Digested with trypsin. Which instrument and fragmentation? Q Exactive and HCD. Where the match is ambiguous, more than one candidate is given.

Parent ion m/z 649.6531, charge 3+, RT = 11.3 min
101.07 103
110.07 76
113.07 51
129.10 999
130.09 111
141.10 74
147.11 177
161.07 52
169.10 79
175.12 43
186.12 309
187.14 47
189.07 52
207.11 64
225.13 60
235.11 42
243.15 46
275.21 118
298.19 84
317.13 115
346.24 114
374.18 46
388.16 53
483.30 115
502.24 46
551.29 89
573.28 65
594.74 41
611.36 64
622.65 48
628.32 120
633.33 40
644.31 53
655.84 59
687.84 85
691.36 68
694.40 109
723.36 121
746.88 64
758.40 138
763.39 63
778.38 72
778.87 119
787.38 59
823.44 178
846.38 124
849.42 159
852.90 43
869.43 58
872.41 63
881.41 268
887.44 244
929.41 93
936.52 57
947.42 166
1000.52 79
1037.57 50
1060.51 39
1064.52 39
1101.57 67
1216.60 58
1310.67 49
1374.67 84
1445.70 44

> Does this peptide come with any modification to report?
Yes. What should be reported: oxidation on M13.

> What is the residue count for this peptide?
Peptide length = 18 residues.

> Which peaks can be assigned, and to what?
imm(Q) 101.07
imm(H) 110.07
b3-H2O(2+) 113.07
y1-H2O 129.10
y1-NH3 130.09
y1 147.11
int GM-CO 161.07
b2-NH3 169.10
b2 186.12
int GM 189.07
b3-H2O 225.13
b3 243.15
y2 275.21
int GMQ 317.13
y3 346.24
b4 374.18
int GMQA 388.16
y4 483.30
b5 502.24
y9(2+) 551.29
b6 573.28
y5 611.36
precursor-CH4SO(3+) 628.32
y12-CH4SO(2+) 655.84
y12(2+) 687.84
y13-CH4SO(2+) 691.36
y6-CH4SO 694.40
y13(2+) 723.36
y6 758.40
y14-H2O(2+) 778.38
y14-NH3(2+) 778.87
y14(2+) 787.38
y7-CH4SO 823.44
b9 846.38
y16-CH4SO(2+) 849.42
y15(2+) 852.90
y7-H2O 869.43
y16-H2O(2+) 872.41
y16(2+) 881.41
y7 887.44
b10-H2O 929.41
y8-CH4SO 936.52
b10 947.42
y8 1000.52
y9-CH4SO 1037.57
b11 1060.51
y9 1101.57
y10 1216.60
y12-CH4SO 1310.67
y12 1374.67
y13 1445.70

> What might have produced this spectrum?
GKGMQAGTDTLEM(+15.99)QHAKK [99%]

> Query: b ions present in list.
b2, b3, b4, b5, b6, b9, b10 and b11.

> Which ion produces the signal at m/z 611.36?
The signal at m/z 611.36 corresponds to y5, namely the last 5 residues (QHAKK), charge 1+.

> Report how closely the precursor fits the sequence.
Theory gives m/z 649.6523; the error is then +1.3 ppm.